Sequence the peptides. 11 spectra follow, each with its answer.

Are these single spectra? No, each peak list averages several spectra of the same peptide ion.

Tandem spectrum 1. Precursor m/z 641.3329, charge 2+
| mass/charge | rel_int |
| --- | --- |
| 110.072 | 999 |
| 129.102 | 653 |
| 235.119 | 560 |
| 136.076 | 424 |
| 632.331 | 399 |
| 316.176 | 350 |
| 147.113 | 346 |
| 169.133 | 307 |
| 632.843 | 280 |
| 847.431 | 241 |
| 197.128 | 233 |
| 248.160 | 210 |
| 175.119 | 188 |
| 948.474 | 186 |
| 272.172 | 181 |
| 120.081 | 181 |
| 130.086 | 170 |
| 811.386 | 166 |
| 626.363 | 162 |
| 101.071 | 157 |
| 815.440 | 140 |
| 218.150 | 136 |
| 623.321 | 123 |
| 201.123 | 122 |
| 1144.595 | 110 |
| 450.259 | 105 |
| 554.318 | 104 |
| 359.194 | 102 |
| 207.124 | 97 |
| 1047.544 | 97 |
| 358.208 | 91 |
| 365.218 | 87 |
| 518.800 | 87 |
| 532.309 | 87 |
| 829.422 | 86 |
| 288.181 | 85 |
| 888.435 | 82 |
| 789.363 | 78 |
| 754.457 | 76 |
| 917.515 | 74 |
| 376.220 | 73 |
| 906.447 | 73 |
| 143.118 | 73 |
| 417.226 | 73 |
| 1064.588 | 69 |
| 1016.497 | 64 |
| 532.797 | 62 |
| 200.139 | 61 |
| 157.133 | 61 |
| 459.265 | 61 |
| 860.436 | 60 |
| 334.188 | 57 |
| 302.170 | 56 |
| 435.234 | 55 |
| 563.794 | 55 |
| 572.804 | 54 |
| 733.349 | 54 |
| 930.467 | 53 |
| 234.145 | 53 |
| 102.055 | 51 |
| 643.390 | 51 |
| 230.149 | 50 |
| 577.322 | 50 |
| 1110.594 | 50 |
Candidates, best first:
1) HPVTPWGV(+31.99)QTK (secure, 99%)
Elemental formula: C58H88N16O17
Fragment annotation: 147.113 y(1) | 248.160 y(2) | 376.220 y(3) | 847.431 y(7) | 948.474 y(8) | 1047.544 y(9) | 1144.595 y(10) | 572.804 y(10)^2 | 235.119 b(2) | 334.188 b(3) | 435.234 b(4) | 906.447 b(8) | 129.102 y(1)-H2O | 130.086 y(1)-NH3 | 230.149 y(2)-H2O | 358.208 y(3)-H2O | 359.194 y(3)-NH3 | 733.349 y(6)-NH3 | 829.422 y(7)-H2O | 930.467 y(8)-H2O | 563.794 y(10)-H2O^2 | 316.176 b(3)-H2O | 417.226 b(4)-H2O | 888.435 b(8)-H2O | 1016.497 b(9)-H2O | 207.124 a(2) | 632.331 parent-H2O^2 | 169.133 internal PV-CO | 197.128 internal PV | 201.123 internal VT | 101.071 imm. Q | 110.072 imm. H | 632.843 parent-H2O^2 13C

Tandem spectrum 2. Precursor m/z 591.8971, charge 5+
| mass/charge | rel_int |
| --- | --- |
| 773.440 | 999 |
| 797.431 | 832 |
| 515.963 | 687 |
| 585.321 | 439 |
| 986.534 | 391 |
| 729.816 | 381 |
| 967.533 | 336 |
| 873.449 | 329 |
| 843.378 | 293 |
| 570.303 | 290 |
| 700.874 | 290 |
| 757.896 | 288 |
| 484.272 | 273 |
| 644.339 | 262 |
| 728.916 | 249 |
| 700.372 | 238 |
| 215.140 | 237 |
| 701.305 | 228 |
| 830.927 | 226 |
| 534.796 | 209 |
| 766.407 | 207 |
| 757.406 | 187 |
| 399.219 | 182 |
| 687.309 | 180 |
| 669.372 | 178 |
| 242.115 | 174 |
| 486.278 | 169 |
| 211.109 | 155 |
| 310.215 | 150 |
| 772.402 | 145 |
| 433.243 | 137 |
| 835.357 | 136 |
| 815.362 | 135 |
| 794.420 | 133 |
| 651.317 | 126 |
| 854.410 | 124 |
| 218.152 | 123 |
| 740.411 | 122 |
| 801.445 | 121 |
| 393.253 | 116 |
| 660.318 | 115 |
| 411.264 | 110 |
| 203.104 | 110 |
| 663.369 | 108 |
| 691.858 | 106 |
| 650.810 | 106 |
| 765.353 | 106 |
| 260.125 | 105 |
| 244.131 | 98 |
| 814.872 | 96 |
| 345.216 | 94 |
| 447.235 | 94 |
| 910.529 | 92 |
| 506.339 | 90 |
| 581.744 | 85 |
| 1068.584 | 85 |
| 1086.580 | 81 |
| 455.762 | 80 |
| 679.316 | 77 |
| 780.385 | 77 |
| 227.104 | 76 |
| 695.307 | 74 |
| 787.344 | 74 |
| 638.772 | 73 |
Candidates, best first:
1) INPEANHEHVCLLGCGVTTGIGAVHNTAK (probable, 90%)
Elemental formula: C125H203N39O40S2
Fragment annotation: 218.152 y(2) | 433.243 y(4) | 570.303 y(5) | 669.372 y(6) | 740.411 y(7) | 797.431 y(8) | 399.219 y(8)^2 | 455.762 y(9)^2 | 967.533 y(10) | 484.272 y(10)^2 | 1068.584 y(11) | 534.796 y(11)^2 | 585.321 y(12)^2 | 663.369 y(14)^2 | 211.109 b(2)-NH3 | 242.115 internal TTG-H2O | 260.125 internal TTG

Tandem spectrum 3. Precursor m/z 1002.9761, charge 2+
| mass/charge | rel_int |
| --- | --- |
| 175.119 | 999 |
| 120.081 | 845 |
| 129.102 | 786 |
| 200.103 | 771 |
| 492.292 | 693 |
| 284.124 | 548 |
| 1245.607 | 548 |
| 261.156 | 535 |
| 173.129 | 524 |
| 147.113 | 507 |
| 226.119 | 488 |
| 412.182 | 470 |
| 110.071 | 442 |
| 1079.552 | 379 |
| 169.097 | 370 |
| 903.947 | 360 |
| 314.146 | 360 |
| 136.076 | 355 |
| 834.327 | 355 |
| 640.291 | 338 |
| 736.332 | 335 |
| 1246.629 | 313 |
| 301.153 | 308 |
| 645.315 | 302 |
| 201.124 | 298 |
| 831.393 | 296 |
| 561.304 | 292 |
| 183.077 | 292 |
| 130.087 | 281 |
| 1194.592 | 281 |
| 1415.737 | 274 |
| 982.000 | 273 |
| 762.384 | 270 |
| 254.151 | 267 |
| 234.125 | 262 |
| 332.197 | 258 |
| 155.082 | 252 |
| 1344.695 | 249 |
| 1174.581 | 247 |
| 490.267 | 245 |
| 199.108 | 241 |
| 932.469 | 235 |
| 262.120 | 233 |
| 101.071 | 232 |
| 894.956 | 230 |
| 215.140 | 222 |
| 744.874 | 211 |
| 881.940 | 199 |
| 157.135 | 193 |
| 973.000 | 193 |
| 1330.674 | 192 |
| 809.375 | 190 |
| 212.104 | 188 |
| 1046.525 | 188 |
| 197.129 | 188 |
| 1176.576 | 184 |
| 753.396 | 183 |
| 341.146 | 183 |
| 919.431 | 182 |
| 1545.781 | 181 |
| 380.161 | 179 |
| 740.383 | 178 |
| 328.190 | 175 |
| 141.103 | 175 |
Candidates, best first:
1) AQNFEAVAQYQ(+0.98)FDFGLR (probable, 90%)
2) AQNFEAVAQ(+0.98)YQFDFGLR (outside chance, 10%)
Localization is not certain.
Elemental formula: C92H129N23O28
Fragment annotation (top candidate): 175.119 y(1) | 492.292 y(4) | 1046.525 y(8) | 1174.581 y(9) | 1245.607 y(10) | 1344.695 y(11) | 1415.737 y(12) | 200.103 b(2) | 314.146 b(3) | 831.393 b(8) | 328.190 y(3)-NH3 | 894.956 y(15)-NH3^2 | 183.077 b(2)-NH3 | 101.071 imm. Q | 120.081 imm. F | 136.076 imm. Y | 1246.629 y(10) 13C

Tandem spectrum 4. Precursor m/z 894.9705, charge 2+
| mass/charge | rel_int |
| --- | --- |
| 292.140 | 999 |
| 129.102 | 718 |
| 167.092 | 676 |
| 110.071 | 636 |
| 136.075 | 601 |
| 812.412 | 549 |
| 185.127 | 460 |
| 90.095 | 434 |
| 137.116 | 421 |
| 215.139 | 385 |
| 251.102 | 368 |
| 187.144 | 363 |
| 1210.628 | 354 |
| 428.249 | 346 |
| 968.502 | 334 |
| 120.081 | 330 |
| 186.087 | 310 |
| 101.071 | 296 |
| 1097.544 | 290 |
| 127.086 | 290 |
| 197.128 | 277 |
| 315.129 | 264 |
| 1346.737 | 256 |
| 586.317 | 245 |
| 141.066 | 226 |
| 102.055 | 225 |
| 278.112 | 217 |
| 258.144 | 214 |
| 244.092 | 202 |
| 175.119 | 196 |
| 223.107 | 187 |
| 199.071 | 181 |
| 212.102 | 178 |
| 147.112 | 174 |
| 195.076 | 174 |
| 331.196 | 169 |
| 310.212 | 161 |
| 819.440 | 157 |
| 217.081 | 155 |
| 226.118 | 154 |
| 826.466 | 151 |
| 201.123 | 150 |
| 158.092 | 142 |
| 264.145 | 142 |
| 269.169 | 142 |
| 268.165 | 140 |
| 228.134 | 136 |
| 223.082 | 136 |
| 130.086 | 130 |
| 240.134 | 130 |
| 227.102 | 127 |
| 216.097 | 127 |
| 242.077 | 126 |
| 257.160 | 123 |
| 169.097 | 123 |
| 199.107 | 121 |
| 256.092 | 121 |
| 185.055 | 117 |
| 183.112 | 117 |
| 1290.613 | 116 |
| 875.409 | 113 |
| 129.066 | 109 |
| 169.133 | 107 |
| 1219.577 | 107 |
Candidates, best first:
1) ITIK(+43.01)ASSGLNEDEIQK (probable, 90%)
Elemental formula: C75H129N21O29
Fragment annotation: 147.112 y(1) | 875.409 y(7) | 1219.577 y(11) | 1290.613 y(12) | 215.139 b(2) | 129.102 y(1)-H2O | 130.086 y(1)-NH3 | 257.160 y(2)-H2O | 258.144 y(2)-NH3 | 197.128 b(2)-H2O | 310.212 b(3)-H2O | 187.144 a(2) | 101.071 imm. Q | 102.055 imm. E

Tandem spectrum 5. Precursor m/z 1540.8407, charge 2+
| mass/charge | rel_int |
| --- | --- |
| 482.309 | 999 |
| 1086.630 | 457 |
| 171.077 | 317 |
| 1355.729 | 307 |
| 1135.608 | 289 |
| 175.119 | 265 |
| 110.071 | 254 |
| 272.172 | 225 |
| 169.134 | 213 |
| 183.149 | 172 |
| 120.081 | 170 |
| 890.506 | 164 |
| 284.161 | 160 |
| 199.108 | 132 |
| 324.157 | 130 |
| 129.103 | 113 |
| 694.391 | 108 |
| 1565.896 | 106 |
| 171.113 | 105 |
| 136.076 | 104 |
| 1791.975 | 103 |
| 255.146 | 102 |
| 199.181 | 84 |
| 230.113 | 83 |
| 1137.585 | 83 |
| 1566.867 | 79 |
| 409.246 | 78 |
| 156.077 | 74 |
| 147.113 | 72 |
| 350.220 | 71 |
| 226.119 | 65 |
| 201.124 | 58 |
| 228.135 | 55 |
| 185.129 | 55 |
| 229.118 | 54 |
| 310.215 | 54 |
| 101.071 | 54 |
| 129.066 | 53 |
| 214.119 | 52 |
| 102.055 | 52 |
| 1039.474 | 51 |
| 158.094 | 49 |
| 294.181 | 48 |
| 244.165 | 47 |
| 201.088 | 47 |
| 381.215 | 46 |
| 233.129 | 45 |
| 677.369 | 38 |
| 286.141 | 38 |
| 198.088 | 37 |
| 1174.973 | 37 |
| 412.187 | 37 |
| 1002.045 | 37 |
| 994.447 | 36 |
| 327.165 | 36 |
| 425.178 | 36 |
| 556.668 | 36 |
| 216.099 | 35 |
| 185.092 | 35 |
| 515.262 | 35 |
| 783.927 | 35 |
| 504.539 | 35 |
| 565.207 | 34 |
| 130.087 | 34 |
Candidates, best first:
1) M(+15.99)TTLIYLQIPVPEPIPGDPVPVPDPIPR (probable, 90%)
Elemental formula: C144H230N32O40S
Fragment annotation: 175.119 y(1) | 272.172 y(2) | 482.309 y(4) | 694.391 y(6) | 890.506 y(8) | 1086.630 y(10) | 1355.729 y(13) | 1565.896 y(15) | 1791.975 y(17) | 158.094 y(1)-NH3 | 255.146 y(2)-NH3 | 677.369 y(6)-NH3 | 185.092 b(2)-CH4SO | 286.141 b(3)-CH4SO | 294.181 internal PVP | 310.215 internal IPV | 324.157 internal PEP | 101.071 imm. Q | 102.055 imm. E | 136.076 imm. Y

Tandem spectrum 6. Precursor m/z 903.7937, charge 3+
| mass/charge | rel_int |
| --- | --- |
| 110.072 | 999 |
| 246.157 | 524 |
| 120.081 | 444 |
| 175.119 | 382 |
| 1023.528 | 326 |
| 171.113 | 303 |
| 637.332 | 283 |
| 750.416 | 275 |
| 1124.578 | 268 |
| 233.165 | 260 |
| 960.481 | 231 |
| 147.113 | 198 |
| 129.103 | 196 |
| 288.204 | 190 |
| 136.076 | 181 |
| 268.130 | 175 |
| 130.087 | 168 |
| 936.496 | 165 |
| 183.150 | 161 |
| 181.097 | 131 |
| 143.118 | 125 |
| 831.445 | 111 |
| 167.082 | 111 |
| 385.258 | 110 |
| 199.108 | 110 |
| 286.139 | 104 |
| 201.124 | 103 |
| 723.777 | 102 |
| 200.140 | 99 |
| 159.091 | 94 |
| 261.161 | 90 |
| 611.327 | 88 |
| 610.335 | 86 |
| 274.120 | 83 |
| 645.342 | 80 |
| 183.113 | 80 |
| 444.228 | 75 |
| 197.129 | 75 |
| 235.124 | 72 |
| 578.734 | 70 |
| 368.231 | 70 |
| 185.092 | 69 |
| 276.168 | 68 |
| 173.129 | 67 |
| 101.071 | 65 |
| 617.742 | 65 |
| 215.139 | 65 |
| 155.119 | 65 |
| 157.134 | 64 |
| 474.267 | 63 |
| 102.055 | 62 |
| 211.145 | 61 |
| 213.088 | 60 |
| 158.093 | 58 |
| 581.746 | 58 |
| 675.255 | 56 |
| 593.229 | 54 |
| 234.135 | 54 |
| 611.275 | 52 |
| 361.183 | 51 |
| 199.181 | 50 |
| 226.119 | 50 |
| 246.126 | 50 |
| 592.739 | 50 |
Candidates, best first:
1) VSTGPSM(+15.99)LKTENARPTSWIYIDAR (probable, 85%)
Elemental formula: C118H189N33O38S
Fragment annotation: 175.119 y(1) | 246.157 y(2) | 361.183 y(3) | 181.097 y(3)^2 | 474.267 y(4) | 637.332 y(5) | 750.416 y(6) | 936.496 y(7) | 1023.528 y(8) | 1124.578 y(9) | 158.093 y(1)-NH3 | 268.130 internal PTS-H2O | 286.139 internal PTS | 102.055 imm. E | 136.076 imm. Y | 159.091 imm. W

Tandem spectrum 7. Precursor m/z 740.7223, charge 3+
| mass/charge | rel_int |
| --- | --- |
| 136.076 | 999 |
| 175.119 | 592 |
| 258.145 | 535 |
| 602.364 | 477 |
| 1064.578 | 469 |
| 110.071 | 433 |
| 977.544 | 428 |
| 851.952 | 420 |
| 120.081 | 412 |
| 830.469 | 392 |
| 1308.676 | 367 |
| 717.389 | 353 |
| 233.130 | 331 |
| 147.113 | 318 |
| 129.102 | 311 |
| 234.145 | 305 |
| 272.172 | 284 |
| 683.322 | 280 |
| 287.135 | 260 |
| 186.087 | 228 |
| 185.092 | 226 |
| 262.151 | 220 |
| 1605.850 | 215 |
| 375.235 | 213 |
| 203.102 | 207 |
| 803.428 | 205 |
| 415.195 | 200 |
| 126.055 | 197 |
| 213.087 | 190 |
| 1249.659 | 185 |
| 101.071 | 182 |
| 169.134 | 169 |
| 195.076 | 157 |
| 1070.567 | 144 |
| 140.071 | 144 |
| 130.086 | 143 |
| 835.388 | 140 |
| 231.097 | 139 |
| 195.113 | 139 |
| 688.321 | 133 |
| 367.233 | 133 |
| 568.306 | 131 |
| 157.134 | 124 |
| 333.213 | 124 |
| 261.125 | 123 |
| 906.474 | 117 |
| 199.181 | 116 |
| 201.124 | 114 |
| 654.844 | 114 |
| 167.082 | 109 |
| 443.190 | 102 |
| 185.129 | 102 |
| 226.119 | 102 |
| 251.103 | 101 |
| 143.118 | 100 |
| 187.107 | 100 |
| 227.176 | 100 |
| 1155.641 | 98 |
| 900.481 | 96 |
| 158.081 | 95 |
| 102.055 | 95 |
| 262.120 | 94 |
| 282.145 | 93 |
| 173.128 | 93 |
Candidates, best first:
1) SGLYPPPSLPSGLGTEAAGIVSK with a sodium ion in place of a proton (+21.982 Da); the site is not settled (probable, 90%)
Fragment annotation: 147.113 y(1) | 234.145 y(2) | 333.213 y(3) | 1308.676 y(14) | 654.844 y(14)^2 | 1605.850 y(17) | 803.428 y(17)^2 | 851.952 y(18)^2 | 900.481 y(19)^2 | 258.145 b(3) | 129.102 y(1)-H2O | 130.086 y(1)-NH3 | 282.145 internal PPS | 136.076 imm. Y

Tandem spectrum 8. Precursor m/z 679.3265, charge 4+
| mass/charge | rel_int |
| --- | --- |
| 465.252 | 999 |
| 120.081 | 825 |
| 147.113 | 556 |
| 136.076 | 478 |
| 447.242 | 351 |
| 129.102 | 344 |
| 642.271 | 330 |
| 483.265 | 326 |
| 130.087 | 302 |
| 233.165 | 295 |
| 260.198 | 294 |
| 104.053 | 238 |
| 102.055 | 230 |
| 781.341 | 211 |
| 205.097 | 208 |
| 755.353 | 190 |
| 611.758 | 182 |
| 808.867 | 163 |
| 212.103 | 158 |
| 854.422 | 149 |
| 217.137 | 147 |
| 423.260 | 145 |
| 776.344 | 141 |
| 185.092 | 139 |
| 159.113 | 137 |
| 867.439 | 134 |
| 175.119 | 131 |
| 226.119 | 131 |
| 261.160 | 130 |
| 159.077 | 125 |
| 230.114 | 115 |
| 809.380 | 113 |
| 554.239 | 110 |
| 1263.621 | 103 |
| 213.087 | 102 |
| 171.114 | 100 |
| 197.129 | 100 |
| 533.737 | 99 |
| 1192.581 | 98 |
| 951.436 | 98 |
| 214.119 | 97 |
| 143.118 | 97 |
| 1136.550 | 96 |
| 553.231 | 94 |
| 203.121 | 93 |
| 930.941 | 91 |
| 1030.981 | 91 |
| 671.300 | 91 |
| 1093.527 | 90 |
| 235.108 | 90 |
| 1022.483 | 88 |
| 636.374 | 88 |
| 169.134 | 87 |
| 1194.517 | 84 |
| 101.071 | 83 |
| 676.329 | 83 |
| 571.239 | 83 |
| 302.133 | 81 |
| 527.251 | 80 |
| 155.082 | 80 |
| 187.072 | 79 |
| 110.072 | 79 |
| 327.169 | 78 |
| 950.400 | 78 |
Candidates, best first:
1) DPQTEAIVMIGEIGGSAEEEAAAYIK with a sodium ion in place of a proton (+21.982 Da) (unlocalised) (probable, 90%)
Fragment annotation: 147.113 y(1) | 260.198 y(2) | 423.260 y(3) | 636.374 y(6) | 808.867 y(16)^2 | 930.941 y(18)^2 | 213.087 b(2) | 571.239 b(5) | 642.271 b(6) | 755.353 b(7) | 854.422 b(8) | 129.102 y(1)-H2O | 130.087 y(1)-NH3 | 553.231 b(5)-H2O | 185.092 a(2) | 214.119 internal AAA | 302.133 internal TEA | 327.169 internal PQT | 527.251 internal PQTEA | 101.071 imm. Q | 102.055 imm. E | 104.053 imm. M | 136.076 imm. Y | 809.380 y(16)^2 13C

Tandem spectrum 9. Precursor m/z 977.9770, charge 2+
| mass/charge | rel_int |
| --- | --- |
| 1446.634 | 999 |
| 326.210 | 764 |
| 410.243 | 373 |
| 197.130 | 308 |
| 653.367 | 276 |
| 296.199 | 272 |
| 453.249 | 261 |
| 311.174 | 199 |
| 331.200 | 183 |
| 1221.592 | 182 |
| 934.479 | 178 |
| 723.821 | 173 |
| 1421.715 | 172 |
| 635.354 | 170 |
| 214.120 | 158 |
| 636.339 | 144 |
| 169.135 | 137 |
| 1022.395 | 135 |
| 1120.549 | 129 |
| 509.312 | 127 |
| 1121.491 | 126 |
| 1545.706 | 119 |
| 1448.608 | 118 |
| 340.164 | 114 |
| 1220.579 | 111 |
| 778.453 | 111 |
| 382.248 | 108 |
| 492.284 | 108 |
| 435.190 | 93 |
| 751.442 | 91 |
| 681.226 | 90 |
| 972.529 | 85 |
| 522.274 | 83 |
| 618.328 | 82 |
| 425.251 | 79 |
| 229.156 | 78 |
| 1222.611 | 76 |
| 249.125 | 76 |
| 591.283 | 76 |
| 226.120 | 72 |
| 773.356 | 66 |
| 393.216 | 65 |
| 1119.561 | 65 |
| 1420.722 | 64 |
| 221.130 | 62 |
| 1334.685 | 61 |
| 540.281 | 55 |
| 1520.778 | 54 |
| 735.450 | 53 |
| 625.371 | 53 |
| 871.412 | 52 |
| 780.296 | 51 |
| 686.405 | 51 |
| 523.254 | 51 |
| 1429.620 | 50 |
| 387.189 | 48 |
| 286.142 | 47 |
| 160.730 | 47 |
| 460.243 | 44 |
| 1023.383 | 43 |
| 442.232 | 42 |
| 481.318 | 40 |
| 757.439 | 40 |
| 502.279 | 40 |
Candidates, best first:
1) FTGEVSLTGQ(+0.98)PFVMEPSK (secure, 99%)
Elemental formula: C88H135N19O29S
Fragment annotation: 331.200 y(3) | 460.243 y(4) | 591.283 y(5) | 934.479 y(8) | 1120.549 y(10) | 1221.592 y(11) | 1334.685 y(12) | 1421.715 y(13) | 1520.778 y(14) | 249.125 b(2) | 435.190 b(4) | 442.232 y(4)-H2O | 523.254 y(9)-H2O^2 | 221.130 a(2) | 1222.611 y(11) 13C

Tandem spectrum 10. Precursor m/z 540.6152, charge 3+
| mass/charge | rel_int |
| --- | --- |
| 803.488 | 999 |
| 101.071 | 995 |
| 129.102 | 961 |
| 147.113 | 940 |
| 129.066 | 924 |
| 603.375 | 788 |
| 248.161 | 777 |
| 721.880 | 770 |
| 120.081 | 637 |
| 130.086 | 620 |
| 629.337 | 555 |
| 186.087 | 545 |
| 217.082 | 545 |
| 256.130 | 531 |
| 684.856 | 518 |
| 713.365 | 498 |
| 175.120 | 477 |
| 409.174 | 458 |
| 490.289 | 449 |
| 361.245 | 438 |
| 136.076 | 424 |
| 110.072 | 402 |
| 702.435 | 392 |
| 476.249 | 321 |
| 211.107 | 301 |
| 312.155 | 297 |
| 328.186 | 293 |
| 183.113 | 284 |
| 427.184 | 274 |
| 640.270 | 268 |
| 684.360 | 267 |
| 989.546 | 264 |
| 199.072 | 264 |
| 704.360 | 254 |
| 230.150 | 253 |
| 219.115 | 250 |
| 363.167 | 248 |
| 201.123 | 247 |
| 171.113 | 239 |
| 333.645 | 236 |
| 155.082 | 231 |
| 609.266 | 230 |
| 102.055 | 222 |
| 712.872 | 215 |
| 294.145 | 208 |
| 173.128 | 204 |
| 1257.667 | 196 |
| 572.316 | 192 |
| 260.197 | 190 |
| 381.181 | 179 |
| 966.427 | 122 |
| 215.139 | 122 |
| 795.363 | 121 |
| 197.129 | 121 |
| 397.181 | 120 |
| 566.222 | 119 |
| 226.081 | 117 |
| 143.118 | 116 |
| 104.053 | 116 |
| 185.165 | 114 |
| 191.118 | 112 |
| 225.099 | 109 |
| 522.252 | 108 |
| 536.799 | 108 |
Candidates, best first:
1) AGQNA(+42.05)M(+15.99)DATVLEITK (secure, 99%)
Elemental formula: C68H118N18O25S
Fragment annotation: 147.113 y(1) | 248.161 y(2) | 361.245 y(3) | 490.289 y(4) | 603.375 y(5) | 702.435 y(6) | 803.488 y(7) | 989.546 y(9) | 129.066 b(2) | 129.102 y(1)-H2O | 130.086 y(1)-NH3 | 230.150 y(2)-H2O | 101.071 a(2) | 102.055 imm. E | 104.053 imm. M

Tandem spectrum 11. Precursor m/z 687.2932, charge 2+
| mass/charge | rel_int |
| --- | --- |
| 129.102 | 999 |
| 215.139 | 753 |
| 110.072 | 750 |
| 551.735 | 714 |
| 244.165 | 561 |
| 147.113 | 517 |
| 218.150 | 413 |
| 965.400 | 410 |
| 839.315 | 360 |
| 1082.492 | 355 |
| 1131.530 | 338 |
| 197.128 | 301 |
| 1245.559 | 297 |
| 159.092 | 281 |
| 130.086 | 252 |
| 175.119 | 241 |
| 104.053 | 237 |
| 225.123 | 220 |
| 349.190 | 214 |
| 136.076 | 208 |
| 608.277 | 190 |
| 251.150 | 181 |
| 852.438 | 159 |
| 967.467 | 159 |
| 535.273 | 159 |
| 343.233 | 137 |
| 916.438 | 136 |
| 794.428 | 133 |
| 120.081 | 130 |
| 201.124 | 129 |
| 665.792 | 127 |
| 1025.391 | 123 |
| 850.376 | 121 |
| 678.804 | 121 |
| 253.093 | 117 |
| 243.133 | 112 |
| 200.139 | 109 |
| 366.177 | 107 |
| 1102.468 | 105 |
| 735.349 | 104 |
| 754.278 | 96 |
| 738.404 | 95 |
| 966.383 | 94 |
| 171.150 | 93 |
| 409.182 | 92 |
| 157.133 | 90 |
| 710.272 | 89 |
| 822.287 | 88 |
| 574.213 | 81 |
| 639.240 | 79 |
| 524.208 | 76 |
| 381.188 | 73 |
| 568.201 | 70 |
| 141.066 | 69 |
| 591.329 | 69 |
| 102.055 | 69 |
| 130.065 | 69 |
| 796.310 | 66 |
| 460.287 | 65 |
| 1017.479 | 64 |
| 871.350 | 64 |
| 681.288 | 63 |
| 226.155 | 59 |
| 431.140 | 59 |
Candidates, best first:
1) (+43.01)-DLHDDAEWMAK (secure, 99%)
Elemental formula: C58H84N16O21S
Fragment annotation: 147.113 y(1) | 218.150 y(2) | 349.190 y(3) | 535.273 y(4) | 735.349 y(6) | 850.376 y(7) | 965.400 y(8) | 1102.468 y(9) | 551.735 y(9)^2 | 608.277 y(10)^2 | 409.182 b(3) | 524.208 b(4) | 639.240 b(5) | 710.272 b(6) | 839.315 b(7) | 1025.391 b(8) | 129.102 y(1)-H2O | 130.086 y(1)-NH3 | 200.139 y(2)-H2O | 201.124 y(2)-NH3 | 381.188 a(3) | 251.150 internal LH | 253.093 internal HD | 366.177 internal LHD | 431.140 internal DDAE | 102.055 imm. E | 104.053 imm. M | 110.072 imm. H | 159.092 imm. W

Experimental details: Sample origin: Escherichia coli. The data were collected using HCD fragmentation.